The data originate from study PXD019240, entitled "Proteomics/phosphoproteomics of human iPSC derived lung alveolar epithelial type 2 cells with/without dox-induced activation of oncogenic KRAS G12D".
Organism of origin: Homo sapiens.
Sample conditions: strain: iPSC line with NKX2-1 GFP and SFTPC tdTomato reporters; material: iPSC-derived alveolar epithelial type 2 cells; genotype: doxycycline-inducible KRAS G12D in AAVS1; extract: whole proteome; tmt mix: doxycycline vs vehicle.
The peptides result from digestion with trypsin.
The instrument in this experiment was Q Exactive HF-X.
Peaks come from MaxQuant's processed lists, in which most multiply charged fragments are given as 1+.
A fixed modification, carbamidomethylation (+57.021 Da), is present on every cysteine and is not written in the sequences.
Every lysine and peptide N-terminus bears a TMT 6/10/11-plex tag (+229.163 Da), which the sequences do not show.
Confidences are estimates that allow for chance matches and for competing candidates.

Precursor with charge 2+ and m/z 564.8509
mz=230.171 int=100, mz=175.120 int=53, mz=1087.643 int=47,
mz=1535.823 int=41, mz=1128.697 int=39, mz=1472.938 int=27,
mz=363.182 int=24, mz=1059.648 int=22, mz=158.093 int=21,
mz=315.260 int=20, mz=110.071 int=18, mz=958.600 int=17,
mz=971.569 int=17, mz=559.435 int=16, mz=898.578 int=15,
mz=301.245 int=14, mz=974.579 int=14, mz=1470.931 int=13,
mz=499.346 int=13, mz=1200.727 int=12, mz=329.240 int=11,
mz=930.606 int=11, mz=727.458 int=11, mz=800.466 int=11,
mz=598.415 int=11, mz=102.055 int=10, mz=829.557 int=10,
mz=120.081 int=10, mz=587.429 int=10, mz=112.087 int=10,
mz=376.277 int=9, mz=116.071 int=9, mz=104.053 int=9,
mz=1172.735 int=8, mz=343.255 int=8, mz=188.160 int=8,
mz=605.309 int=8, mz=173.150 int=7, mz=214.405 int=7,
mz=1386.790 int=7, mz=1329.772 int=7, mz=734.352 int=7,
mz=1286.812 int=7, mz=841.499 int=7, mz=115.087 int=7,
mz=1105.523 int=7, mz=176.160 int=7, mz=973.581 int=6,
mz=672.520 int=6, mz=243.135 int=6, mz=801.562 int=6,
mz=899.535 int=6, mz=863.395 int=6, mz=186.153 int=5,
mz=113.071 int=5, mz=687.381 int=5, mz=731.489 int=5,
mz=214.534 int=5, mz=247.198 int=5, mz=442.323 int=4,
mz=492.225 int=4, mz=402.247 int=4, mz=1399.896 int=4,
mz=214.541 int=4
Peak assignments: 175.120 (y(1) +R), 402.247 (y(3) +NL), 687.381 (y(6) +GVE), 800.466 (y(7) +L), 329.240 (b(1) +V), 442.323 (b(2) +L), 499.346 (b(3) +G), 598.415 (b(4) +V), 727.458 (b(5) +E), 841.499 (b(6) +N), 158.093 (y(1)-NH3), 301.245 (a(1)), 1128.697 (prec), 102.055 (imm(E)), 112.087 (imm(R-NH3)), 230.171 (whole tag)
Putative IDs:
#1 VLGVENLR 99%
Mods: only the fixed ones | Explained intensity: 37% | Bonds covered: 7 of 7 | Organism: Homo sapiens | Measured neutral mass: 1127.687 Da | Order not shown by the fragments: none